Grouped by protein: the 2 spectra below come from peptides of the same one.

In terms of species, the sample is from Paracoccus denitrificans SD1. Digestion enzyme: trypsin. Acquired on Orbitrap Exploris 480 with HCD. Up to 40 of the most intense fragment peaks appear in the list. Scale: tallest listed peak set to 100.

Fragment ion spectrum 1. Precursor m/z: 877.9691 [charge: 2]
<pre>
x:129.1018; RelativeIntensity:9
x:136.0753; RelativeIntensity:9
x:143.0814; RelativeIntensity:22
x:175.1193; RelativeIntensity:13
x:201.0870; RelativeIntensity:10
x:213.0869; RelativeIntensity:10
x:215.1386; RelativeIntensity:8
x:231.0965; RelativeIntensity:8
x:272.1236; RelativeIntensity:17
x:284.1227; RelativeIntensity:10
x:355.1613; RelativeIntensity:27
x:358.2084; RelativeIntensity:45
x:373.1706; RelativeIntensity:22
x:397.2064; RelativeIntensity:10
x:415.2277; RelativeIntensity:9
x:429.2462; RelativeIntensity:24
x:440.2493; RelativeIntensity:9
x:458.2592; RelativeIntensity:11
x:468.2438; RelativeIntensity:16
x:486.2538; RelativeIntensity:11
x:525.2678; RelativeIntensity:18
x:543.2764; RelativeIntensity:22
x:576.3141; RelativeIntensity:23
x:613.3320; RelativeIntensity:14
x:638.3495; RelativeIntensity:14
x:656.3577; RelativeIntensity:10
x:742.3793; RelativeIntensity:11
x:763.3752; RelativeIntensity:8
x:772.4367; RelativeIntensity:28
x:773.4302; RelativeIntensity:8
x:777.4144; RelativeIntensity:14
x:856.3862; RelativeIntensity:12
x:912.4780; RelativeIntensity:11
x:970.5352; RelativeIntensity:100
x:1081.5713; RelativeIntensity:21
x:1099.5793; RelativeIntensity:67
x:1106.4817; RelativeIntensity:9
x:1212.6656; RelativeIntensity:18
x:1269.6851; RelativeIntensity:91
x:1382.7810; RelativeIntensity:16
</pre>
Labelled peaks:
mz,ion
358.2084,y3
429.2462,y4
576.3141,y5
772.4367,y7
970.5352,y9
1099.5793,y10
1212.6656,y11
1269.6851,y12
143.0814,b2
272.1236,b3
373.1706,b4
486.2538,b5
543.2764,b6
656.3577,b7
129.1018,y1-H2O
1081.5713,y10-H2O
355.1613,b4-H2O
468.2438,b5-H2O
525.2678,b6-H2O
638.3495,b7-H2O
458.2592,a5
201.0870,int(AE)
213.0869,int(ET-H2O)
215.1386,int(TL)
231.0965,int(ET)
397.2064,int(GIEP)
613.3320,int(PTPVFA)
What it could be:
#1 AAETLGIEPTPVFAPNK - very high

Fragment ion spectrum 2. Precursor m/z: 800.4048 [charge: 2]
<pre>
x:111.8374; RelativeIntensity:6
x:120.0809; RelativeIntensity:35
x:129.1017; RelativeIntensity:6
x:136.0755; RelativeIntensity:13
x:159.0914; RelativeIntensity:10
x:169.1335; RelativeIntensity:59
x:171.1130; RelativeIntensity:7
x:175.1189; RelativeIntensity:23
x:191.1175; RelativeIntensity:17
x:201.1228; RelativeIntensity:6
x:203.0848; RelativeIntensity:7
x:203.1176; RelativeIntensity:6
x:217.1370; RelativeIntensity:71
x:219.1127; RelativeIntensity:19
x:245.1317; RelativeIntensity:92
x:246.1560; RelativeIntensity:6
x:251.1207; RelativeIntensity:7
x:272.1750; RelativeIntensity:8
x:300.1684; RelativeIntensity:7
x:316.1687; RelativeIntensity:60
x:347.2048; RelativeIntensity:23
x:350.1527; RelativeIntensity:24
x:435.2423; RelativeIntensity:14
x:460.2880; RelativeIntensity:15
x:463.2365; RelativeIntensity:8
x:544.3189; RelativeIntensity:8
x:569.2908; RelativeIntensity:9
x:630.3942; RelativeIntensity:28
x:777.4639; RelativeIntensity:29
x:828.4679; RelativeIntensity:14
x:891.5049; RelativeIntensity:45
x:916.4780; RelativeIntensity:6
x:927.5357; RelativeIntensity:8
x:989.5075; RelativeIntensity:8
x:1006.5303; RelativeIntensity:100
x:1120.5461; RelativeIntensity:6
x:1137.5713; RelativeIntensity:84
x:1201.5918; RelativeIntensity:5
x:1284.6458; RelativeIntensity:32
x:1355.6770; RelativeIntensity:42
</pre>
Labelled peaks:
mz,ion
175.1189,y1
246.1560,y2
347.2048,y3
460.2880,y4
630.3942,y6
777.4639,y7
891.5049,y8
1006.5303,y9
1137.5713,y10
569.2908,y10++
1284.6458,y11
1355.6770,y12
245.1317,b2
316.1687,b3
463.2365,b4
989.5075,y9-NH3
1120.5461,y10-NH3
217.1370,a2
435.2423,a4
171.1130,int(GL)
191.1175,int(AF-CO)
203.0848,int(MA)
219.1127,int(AF)
350.1527,int(MAF)
120.0809,immonium F
What it could be:
#1 LMAFMN[Deamidated]NFGLITAR - very high

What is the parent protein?
Aconitase (Pden_4567, A1BAT6).

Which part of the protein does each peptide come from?
AAETLGIEPTPVFAPNK (382-398), LMAFMNNFGLITAR (491-504).

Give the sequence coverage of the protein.
Together they cover 31 out of 930 residues (3%).